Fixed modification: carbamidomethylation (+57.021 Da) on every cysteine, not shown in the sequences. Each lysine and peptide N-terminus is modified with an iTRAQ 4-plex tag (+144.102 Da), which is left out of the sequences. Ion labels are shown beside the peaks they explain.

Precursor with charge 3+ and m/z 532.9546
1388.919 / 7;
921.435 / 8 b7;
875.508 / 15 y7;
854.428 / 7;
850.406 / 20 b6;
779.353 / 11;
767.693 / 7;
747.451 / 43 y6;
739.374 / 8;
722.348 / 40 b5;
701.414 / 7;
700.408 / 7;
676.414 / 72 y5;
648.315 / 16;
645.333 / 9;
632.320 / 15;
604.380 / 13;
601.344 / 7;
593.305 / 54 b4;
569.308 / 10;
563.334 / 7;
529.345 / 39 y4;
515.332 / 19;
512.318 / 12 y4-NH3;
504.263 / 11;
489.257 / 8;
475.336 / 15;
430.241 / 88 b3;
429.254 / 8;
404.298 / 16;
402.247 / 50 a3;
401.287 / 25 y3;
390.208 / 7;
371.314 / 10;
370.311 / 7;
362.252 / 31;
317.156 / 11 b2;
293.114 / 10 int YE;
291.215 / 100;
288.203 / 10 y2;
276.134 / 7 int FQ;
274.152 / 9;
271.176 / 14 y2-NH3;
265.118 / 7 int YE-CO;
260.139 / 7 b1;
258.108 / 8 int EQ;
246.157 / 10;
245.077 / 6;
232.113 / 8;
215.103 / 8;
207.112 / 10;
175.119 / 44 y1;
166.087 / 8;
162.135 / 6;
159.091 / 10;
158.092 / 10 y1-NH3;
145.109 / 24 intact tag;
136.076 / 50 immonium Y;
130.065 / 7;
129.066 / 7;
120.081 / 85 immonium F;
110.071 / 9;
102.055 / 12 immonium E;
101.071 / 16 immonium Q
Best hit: DGLYEQAFQLLR
Confidence: 0.99
Modifications: only the fixed ones; Formula: C70[13C]3H113N18[15N]O21; Calculated mass: 1595.8429 Da; Precursor error: -0.6 ppm; Matched intensity: 63%; Protein's organism: Mus musculus; Order not fixed by the main ion series: none

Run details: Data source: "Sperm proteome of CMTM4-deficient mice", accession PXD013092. The biological material was derived from Mus musculus. Recorded for this sample: material: sperm; itraq mix: Cmtm4 knockout and wild type. Enzyme: trypsin. The mass spectrometer used for acquisition was Q Exactive.